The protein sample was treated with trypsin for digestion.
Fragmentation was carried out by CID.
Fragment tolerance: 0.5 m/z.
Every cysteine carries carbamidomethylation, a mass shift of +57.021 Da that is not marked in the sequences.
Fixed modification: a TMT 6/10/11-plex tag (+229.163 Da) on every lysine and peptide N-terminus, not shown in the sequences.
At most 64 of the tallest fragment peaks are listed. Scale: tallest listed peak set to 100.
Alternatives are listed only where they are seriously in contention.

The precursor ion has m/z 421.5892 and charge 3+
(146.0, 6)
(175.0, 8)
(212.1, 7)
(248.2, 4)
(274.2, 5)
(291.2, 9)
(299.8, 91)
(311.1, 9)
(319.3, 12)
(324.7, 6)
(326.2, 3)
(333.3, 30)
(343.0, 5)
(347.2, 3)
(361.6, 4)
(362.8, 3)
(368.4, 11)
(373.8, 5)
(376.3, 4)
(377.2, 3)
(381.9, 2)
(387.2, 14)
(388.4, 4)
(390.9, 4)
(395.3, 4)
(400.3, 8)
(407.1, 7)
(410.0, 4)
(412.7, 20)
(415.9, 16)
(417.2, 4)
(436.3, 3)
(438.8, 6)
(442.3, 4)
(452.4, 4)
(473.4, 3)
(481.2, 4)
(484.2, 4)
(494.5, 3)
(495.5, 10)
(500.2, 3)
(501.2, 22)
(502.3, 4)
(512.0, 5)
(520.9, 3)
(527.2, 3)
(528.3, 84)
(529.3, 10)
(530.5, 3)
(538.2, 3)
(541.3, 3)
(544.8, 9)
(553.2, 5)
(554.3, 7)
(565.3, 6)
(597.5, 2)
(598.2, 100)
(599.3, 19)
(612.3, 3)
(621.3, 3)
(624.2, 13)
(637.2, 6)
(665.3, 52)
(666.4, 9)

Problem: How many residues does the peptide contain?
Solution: 9 residues long.

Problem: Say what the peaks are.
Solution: 175.0 y1, 274.2 y2, 299.8 y5^2+, 333.3 b4^2+, 368.4 y6^2+, 387.2 y3, 388.4 y3 13C, 400.3 b2, 415.9 precursor-18^3+, 495.5 b7^2+, 501.2 y4, 502.3 y4 13C, 528.3 b3, 529.3 b3 13C, 544.8 b8^2+, 598.2 y5, 599.3 y5 13C, 665.3 b4, 666.4 b4 13C

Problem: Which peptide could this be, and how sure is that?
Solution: GLQHPNIVR - secure